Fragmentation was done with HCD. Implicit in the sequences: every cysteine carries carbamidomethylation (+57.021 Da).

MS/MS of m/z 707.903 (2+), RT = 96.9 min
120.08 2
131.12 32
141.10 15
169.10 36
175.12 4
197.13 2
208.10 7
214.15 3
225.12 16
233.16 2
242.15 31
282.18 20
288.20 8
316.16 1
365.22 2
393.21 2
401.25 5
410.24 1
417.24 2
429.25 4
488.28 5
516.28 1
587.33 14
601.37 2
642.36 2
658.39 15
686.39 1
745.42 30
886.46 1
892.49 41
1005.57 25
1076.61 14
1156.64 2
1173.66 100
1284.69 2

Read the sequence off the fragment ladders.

The neutral mass is 1413.791 Da for the 2+ precursor at m/z 707.903.

y series, reading in from the C-terminus, initial value water plus a proton (19.018):
y1 175.12: +156.10 = R
y2 288.20: +113.08 = L/I
y3 417.24: +129.04 = E
y4 488.28: +71.04 = A
y5 601.37: +113.09 = L/I
y6 658.39: +57.02 = G
y7 745.42: +87.03 = S
y8 892.49: +147.07 = F
y9 1005.57: +113.08 = L/I
y10 1076.61: +71.04 = A
y11 1173.66: +97.05 = P
From: last y ion; to: whole peptide (MH+); difference: 241.14 = a gap consistent with L/I + Q

b ladder, starting at 1.007 for a proton, read from the N-terminus:
b2 242.15: +241.14 = a gap consistent with L/I + Q
b4 410.24: +168.09 = a gap consistent with A + P

So far the sequence reads [gap 241.14]PALFSGLAELR, with masses in place of the unread parts. Mass does not tell L from I, so L stands for either.

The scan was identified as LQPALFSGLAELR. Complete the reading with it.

241.14 Da is LQ, whose residues add up to 241.143.
Peptide mass: 1413.798 Da (calculated).

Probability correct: 0.99
Identified fragments: 1173.66 y11 | 892.49 y8 | 169.10 PA internal | 242.15 b2 | 745.42 y7 | 1005.57 y9 | 282.18 PAL internal | 225.12 b2-17 | 658.39 y6 | 141.10 PA-28 internal | 587.33 y11^2 | 1076.61 y10 | 288.20 y2 | 488.28 y4 | 175.12 y1 | 429.25 PALF internal | 214.15 a2 | 601.37 y5 | 642.36 y12-18^2 | 393.21 b4-17 | 1156.64 y11-17 | 120.08 imm. F | 417.24 y3 | 1284.69 y12-17 | 516.28 PALFS internal | 410.24 b4